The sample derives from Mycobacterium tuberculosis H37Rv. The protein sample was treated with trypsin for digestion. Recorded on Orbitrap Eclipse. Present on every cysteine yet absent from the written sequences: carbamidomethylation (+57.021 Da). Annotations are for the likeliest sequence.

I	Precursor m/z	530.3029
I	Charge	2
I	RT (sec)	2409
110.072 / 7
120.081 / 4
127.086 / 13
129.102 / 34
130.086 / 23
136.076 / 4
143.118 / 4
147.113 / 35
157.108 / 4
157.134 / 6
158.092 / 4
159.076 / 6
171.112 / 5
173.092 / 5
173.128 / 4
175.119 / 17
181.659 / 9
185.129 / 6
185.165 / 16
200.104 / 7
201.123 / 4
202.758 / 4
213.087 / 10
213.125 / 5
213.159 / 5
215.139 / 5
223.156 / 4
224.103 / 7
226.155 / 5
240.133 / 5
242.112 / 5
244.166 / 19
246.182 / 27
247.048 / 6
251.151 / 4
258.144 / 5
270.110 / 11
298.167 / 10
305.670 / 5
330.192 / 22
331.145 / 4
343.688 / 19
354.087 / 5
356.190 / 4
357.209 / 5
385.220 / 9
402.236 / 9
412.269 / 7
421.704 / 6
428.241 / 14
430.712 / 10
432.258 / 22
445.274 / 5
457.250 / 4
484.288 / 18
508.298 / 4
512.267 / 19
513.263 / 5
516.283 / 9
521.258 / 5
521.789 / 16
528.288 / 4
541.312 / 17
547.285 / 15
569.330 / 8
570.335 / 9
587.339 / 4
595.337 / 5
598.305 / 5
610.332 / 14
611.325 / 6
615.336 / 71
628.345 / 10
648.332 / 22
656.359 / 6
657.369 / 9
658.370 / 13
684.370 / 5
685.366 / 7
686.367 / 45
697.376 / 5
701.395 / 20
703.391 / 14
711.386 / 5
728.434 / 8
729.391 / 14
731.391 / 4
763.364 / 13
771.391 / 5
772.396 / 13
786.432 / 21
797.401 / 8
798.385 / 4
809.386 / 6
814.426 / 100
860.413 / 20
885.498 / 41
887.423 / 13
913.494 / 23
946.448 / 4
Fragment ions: {"y1 +K": 147.113, "y2 +V": 246.182, "y4 +AQ": 445.274, "b3 +RVE": 385.220, "b4 +V": 484.288, "b6 +MA": 686.367, "b6++": 343.688, "b7 +Q": 814.426, "b8 +V": 913.494, "b8++": 457.250, "y1-H2O": 129.102, "y1-NH3": 130.086, "b5-NH3": 598.305, "b7-NH3": 797.401, "a6": 658.370, "a7": 786.432, "a8": 885.498, "prec-NH3++": 521.789, "internal AQ": 200.104, "internal MAQ": 331.145}
Shortlist:
1. RVEVMAQVK: 0.99
Mods: none; Chemical formula: C45H82N14O13S; Precursor mass error: +0.6 ppm; Explained intensity: 38%; Backbone bonds with an ion: 6 of 8; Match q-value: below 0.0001; Source protein: Polyphosphate kinase (ppk, P9WHV9); Protein positions: 679-687; Protein's organism: Mycobacterium tuberculosis; Measured neutral mass: 1058.591 Da